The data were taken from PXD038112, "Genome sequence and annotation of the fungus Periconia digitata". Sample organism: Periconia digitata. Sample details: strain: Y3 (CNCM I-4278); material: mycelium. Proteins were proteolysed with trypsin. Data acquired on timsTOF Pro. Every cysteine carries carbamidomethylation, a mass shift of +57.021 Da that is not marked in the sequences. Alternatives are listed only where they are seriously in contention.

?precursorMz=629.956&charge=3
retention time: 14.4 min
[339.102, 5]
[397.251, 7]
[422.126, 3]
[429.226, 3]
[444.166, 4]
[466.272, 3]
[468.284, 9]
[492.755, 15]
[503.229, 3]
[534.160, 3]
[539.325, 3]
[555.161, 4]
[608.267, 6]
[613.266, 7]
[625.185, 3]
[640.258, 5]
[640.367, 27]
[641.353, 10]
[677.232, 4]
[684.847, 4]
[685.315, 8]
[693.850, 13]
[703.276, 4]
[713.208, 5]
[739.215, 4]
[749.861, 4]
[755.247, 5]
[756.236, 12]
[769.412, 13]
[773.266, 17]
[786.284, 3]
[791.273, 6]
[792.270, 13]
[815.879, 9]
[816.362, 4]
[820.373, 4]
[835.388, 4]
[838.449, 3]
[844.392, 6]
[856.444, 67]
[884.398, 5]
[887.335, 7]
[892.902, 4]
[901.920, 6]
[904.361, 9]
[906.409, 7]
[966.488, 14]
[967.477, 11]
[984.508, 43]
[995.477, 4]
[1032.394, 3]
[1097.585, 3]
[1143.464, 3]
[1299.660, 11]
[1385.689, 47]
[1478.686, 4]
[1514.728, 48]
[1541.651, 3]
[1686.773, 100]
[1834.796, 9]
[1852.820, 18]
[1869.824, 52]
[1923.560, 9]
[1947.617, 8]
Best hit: SNGDESSNIQSETAAHLK
Reliability: secure
Mods: none
Chemical formula: C75H122N24O33
Monoisotopic mass: 1886.8606 Da
Explained intensity: 60%
Bonds covered: 12 of 17
Residues whose order the peaks leave open: S1-N2, G3-D4, H16-K18
Fragment assignments: [(397.251, "y3"), (468.284, "y4"), (492.755, "y9^2"), (539.325, "y5"), (640.367, "y6"), (677.232, "b7"), (769.412, "y7"), (773.266, "b8-H2O"), (791.273, "b8"), (835.388, "y16-NH3^2"), (856.444, "y8"), (887.335, "b9-NH3"), (904.361, "b9"), (966.488, "y9-H2O"), (967.477, "y9-NH3"), (984.508, "y9"), (1097.585, "y10"), (1385.689, "y13"), (1514.728, "y14"), (1686.773, "y16")]